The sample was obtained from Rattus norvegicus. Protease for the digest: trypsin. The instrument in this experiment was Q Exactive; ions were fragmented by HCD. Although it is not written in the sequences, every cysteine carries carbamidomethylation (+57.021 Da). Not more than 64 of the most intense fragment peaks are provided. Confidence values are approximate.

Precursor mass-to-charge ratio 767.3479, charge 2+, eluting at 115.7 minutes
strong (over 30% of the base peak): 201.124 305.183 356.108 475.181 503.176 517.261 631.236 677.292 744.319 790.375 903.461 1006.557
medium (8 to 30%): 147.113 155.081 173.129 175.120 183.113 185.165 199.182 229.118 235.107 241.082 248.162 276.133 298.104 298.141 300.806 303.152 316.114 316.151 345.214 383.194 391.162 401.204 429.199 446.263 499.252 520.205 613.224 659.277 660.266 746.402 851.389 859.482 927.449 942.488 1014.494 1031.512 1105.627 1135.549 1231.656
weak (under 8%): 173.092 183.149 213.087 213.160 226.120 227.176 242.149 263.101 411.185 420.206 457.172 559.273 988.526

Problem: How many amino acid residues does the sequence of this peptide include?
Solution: 13 residues in total.

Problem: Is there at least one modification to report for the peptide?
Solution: Yes, the peptide is modified: cyclisation to pyroglutamate on the N-terminus.

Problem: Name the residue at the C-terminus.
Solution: Lysine, i.e. K.

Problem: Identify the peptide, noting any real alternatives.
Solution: {"[-17.0265]-QEDFQLLCPDGTK": "99%"}

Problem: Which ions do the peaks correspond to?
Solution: 517.261: y5 | 677.292: y6 | 903.461: y8 | 790.375: y7 | 503.176: b4 | 475.181: a4 | 356.108: b3 | 631.236: b5 | 305.183: y3 | 744.319: b6 | 276.133: FQ internal | 235.107: DF-CO internal | 147.113: y1 | 1014.494: y9-NH3 | 391.162: DFQ internal | 499.252: y5-H2O | 659.277: y6-H2O | 1031.512: y9 | 241.082: b2 | 660.266: y6-NH3 | 520.205: EDFQ internal | 248.162: y2 | 613.224: b5-H2O | 199.182: LL-CO internal | 263.101: DF internal | 213.087: a2 | 420.206: y4 | 242.149: QL internal | 227.176: LL internal
Probably co-isolated: EADLVFISVNTPTK, 2+, precursor 767.42. Ions: 316.114: b3 | 345.214: y3 | 429.199: b4 | 446.263: y4 | 746.402: y7 | 859.482: y8 | 1006.557: y9 | 1105.627: y10